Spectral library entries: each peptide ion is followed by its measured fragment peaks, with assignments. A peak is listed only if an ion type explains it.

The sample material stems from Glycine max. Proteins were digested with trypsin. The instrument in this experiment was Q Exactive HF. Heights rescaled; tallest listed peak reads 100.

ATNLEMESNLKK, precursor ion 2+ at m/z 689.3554
102.0552/39% (imm(E)),
129.1021/100% (y1-H2O),
130.0861/37% (y1-NH3),
145.0972/45% (a2),
147.1128/52% (y1),
155.0818/35% (b2-H2O),
173.0923/41% (b2),
198.0875/13% (TN-H2O internal),
200.1389/71% (NL-CO internal),
216.0981/20% (TN internal),
228.1339/35% (NL internal),
242.1864/12% (LK internal),
243.1340/13% (LE internal),
269.1237/67% (b3-H2O),
275.2076/37% (y2),
287.1350/76% (b3),
315.1673/19% (SNL internal),
388.2899/12% (y3),
589.3670/18% (y5),
718.4086/34% (y6),
849.4451/75% (y7),
961.4694/14% (y8-NH3),
978.4839/89% (y8)
Est. probability: 0.99

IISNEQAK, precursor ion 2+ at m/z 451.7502
84.0451/3% (imm(E-H2O)),
84.0813/6% (imm(K-NH3)),
86.0969/100% (imm(L/I)),
101.0715/2% (imm(Q)),
102.0552/2% (imm(E)),
129.1021/8% (y1-H2O),
130.0862/3% (y1-NH3),
147.1129/4% (y1),
199.1802/35% (a2),
200.1029/1% (QA internal),
202.0820/4% (SN internal),
218.1498/5% (y2),
227.1750/5% (b2),
240.0977/2% (EQ-H2O internal),
244.0925/1% (NE internal),
258.1081/2% (EQ internal),
328.1987/2% (y3-H2O),
329.1801/3% (y3-NH3),
331.1245/5% (SNE internal),
346.2076/3% (y3),
457.2401/1% (y4-H2O),
459.1822/3% (SNEQ internal),
475.2502/2% (y4),
572.2664/1% (y5-NH3),
589.2933/2% (y5),
659.2964/1% (y6-NH3),
676.3242/21% (y6),
789.4095/3% (y7)
Est. probability: 0.99

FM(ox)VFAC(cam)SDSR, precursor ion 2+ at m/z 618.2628
120.0809/93% (imm(F)),
133.0431/4% (imm(C(cam))),
158.0927/5% (y1-NH3),
175.1187/15% (y1),
219.1151/18% (M(ox)V-CO internal),
219.1492/6% (VF-CO internal),
231.1124/30% (b2-CH4SO),
245.1234/4% (y2-NH3),
247.1105/7% (M(ox)V internal),
247.1435/5% (VF internal),
262.1506/93% (y2),
295.1107/100% (b2),
330.1801/9% (b3-CH4SO),
394.1787/28% (b3),
464.2087/9% (y4),
607.2105/5% (y5-NH3),
624.2381/22% (y5),
695.2764/55% (y6),
842.3436/98% (y7),
941.4131/98% (y8)
Est. probability: 0.99

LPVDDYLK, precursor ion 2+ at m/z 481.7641
70.0660/98% (imm(P)),
72.0816/41% (imm(V)),
84.0814/19% (imm(K-NH3)),
86.0970/100% (imm(L/I)),
88.0399/4% (imm(D)),
129.1023/29% (y1-H2O),
130.0864/14% (y1-NH3),
136.0757/67% (imm(Y)),
147.1128/27% (y1),
169.1335/21% (PV-CO internal),
183.1493/10% (a2),
197.1285/9% (PV internal),
211.1436/7% (b2),
260.1972/8% (y2),
312.1548/4% (PVD internal),
394.1249/6% (DDY internal),
423.2585/5% (y3),
425.2194/8% (y7++),
427.1818/8% (PVDD internal),
493.1949/3% (VDDY internal),
538.2858/4% (y4),
590.2443/5% (PVDDY internal),
653.3128/15% (y5),
752.3814/14% (y6),
849.4343/7% (y7)
Est. probability: 0.99